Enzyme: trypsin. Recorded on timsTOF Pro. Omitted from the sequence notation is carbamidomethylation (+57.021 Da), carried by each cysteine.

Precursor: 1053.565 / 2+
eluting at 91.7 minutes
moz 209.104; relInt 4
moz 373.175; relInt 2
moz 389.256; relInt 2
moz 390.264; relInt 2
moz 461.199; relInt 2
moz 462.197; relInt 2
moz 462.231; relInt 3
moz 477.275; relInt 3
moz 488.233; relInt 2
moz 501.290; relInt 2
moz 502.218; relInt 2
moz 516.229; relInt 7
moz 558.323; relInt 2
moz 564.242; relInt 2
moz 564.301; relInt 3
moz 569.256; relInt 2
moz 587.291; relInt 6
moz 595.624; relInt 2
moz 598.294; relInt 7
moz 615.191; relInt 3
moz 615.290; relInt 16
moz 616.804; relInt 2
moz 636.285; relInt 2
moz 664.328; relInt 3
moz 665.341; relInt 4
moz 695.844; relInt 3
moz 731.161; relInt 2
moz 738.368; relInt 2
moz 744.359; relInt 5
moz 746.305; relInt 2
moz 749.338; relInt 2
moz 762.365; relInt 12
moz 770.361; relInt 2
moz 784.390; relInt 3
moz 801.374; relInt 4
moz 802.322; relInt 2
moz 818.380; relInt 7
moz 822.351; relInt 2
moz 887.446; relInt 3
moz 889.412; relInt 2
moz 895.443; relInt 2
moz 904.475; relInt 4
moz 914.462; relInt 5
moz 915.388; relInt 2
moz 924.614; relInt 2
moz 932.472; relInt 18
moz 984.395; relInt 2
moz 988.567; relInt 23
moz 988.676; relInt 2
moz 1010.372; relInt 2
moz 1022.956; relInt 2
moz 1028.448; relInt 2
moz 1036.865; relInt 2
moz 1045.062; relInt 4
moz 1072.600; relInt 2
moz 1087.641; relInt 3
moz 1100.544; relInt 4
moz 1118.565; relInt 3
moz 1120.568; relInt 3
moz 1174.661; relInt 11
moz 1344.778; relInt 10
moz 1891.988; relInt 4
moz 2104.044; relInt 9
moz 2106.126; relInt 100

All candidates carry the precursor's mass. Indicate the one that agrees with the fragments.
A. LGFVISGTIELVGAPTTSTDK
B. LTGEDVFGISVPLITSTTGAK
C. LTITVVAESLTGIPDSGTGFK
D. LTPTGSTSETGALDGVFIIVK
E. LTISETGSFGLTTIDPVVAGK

Answer: B (LTGEDVFGISVPLITSTTGAK). A count of matched b and y ions gives 0 for A, 13 for B, 1 for C, 1 for D and 1 for E.

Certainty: 0.99
Annotation: 477.275 (y_5), 488.233 (a_5), 516.229 (b_5), 564.301 (y_6), 615.290 (b_6), 665.341 (y_7), 744.359 (b_7-H2O), 762.365 (b_7), 801.374 (b_8-H2O), 904.475 (a_9), 914.462 (b_9-H2O), 932.472 (b_9), 988.567 (y_10), 1045.062 (parent-NH3(2+)), 1087.641 (y_11), 1100.544 (b_11-H2O), 1118.565 (b_11), 1174.661 (y_12), 1344.778 (y_14), 1891.988 (y_19), 2106.126 (parent)